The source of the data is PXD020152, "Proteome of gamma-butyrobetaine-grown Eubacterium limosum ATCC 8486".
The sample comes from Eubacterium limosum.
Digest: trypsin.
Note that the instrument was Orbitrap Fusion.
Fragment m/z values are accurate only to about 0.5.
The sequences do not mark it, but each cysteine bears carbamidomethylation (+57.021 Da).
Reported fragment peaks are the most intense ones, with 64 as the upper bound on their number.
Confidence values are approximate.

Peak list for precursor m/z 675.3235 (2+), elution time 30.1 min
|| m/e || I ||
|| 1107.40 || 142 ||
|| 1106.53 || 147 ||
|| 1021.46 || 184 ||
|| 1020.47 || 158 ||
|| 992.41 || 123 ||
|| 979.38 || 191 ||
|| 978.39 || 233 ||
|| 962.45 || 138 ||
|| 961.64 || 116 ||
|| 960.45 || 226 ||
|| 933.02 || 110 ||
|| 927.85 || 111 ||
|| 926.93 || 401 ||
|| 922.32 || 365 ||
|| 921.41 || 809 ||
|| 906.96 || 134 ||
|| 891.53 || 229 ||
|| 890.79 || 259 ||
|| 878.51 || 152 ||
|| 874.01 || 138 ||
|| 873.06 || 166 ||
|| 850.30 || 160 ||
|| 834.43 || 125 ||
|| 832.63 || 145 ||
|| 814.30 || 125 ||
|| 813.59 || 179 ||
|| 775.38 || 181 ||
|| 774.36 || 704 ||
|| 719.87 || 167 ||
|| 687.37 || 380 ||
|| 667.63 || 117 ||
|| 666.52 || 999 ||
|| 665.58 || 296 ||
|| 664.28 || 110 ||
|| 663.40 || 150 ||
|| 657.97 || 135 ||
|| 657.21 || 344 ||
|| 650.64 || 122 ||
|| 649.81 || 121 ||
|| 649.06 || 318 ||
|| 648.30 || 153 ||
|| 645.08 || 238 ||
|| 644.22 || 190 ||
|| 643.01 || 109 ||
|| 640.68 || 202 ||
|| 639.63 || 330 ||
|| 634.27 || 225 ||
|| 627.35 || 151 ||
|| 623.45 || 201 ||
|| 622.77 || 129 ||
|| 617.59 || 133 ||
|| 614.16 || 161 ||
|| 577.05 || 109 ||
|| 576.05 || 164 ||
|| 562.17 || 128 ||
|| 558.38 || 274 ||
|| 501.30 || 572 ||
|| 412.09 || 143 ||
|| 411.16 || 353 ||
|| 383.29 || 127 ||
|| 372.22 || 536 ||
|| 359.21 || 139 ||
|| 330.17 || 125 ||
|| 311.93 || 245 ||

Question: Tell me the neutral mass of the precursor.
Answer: Neutral mass = 2 × (m/z − 1.00728) = 1348.632 Da.

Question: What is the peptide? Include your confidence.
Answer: EAEVFSWEPQK [99%]

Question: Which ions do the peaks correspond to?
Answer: y(3) = 372.22, y(4) = 501.30, y(5) = 687.37, y(6) = 774.36, y(7) = 921.41, y(8) = 1020.47, b(3) = 330.17, b(6) = 663.40, b(8) = 978.39, b(4)-H2O = 411.16, b(8)-H2O = 960.45, parent-H2O^2+ = 666.52, y(6) isotope = 775.38, y(7) isotope = 922.32, b(8)-H2O isotope = 961.64